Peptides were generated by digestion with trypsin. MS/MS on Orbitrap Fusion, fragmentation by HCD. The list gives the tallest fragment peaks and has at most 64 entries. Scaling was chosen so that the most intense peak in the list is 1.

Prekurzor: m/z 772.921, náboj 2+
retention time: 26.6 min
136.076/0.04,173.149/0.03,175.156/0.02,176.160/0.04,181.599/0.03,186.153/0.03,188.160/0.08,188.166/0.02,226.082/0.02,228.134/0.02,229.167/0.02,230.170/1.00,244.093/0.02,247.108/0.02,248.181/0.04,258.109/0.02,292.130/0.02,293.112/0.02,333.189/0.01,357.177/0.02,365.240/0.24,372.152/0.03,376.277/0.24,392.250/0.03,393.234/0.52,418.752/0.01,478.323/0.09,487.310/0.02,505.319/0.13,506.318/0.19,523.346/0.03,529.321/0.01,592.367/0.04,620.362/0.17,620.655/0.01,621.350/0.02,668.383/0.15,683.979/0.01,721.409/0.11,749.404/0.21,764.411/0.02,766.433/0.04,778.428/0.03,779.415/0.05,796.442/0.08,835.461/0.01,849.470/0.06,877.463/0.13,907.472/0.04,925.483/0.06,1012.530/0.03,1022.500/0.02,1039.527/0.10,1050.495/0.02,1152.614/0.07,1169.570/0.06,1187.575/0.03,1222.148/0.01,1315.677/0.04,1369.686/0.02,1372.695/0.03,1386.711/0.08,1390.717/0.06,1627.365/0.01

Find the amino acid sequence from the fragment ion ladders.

Precursor m/z = 772.921, charge = 2+, neutral mass = 1543.827 Da.

y ions read from the C-terminal end; the starting point is water plus a proton (19.018):
y1 376.277: +357.259 = K(+229.16)
y2 505.319: +129.042 = E
y3 668.383: +163.064 = Y
y4 796.442: +128.059 = Q
y5 925.483: +129.041 = E
y6 1039.527: +114.044 = N
y7 1152.614: +113.087 = L/I
What is left from the last y ion to MH+: 392.22 = Y with the terminal +229.16

The b series is read from the N-terminus and starts from a proton (1.007):
b1 393.234: +392.227 = Y with the terminal +229.16
b2 506.318: +113.084 = L/I
b3 620.362: +114.044 = N
b4 749.404: +129.042 = E
b5 877.463: +128.059 = Q
b7 1169.570: +292.107 = a gap that may be E + Y (this step gives no order)
Interval from the last b ion to the full peptide (MH+ less H2O): 357.25 = K(+229.16)

The peptide comes out as (tmt)-YINEQYEK(tmt), calculated mass 1543.829 Da. The ladders do not distinguish L from I.

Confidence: 99%
Peak assignments: 136.076 Y immonium, 226.082 int(NE-H2O), 228.134 int(IN), 230.170 intact tag, 244.093 int(NE), 258.109 int(EQ), 292.130 int(QY), 293.112 int(YE), 357.177 int(INE), 365.240 a1, 372.152 int(NEQ), 376.277 y1, 393.234 b1, 478.323 a2, 487.310 y2-H2O, 505.319 y2, 506.318 b2, 592.367 a3, 620.362 b3, 668.383 y3, 721.409 a4, 749.404 b4, 764.411 p-NH3^2, 778.428 y4-H2O, 779.415 y4-NH3, 796.442 y4, 849.470 a5, 877.463 b5, 907.472 y5-H2O, 925.483 y5, 1039.527 y6, 1152.614 y7, 1169.570 b7